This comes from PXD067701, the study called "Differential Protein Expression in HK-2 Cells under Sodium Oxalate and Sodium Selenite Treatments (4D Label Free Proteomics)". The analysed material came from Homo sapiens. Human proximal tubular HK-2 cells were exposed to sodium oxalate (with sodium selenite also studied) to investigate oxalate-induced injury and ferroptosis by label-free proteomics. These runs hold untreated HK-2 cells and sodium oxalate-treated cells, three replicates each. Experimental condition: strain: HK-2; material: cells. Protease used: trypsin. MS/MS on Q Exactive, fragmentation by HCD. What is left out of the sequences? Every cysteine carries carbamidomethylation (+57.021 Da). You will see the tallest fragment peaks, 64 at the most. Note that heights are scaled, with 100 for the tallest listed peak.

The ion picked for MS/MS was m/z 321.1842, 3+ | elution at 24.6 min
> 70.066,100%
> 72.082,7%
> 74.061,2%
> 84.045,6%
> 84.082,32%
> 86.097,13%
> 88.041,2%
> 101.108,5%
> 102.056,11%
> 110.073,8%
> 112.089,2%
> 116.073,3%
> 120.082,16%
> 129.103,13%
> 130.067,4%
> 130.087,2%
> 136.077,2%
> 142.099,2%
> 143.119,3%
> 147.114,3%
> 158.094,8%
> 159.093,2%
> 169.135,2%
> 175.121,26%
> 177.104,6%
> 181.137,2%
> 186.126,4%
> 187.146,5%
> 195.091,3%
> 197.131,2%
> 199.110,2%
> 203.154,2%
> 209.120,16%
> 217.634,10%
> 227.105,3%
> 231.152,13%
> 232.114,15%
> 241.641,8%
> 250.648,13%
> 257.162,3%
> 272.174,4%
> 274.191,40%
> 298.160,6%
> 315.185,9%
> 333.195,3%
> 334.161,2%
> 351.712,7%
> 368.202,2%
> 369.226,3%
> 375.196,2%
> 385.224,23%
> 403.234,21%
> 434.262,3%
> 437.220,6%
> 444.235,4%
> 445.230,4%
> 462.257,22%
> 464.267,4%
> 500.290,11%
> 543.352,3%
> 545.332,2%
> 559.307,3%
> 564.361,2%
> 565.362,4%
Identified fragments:
mz,ion
70.066,imm P
274.191,y2+
84.082,imm K-NH3
175.121,y1+
385.224,y3-H2O+
462.257,b3+
403.234,y3+
120.082,imm F
250.648,y4++
102.056,imm E
500.290,y4+
315.185,b2+
158.094,b2++
241.641,y4-H2O++
72.082,imm V
84.045,imm E-H2O
298.160,b2-NH3+
101.108,a1+
445.230,b3-NH3+
227.105,internal PE
434.262,a3+
257.162,y2-NH3+
559.307,b4+
159.093,imm W
334.161,internal WF
112.089,imm R-NH3
199.110,internal PE-CO
Assignment: KWFPEVR
Estimated confidence: good
Mods: none | Molecular formula: C47H68N12O10 | Cleavages seen: 5 of 6 | Taxon: Homo sapiens | Observed mass: 960.531 Da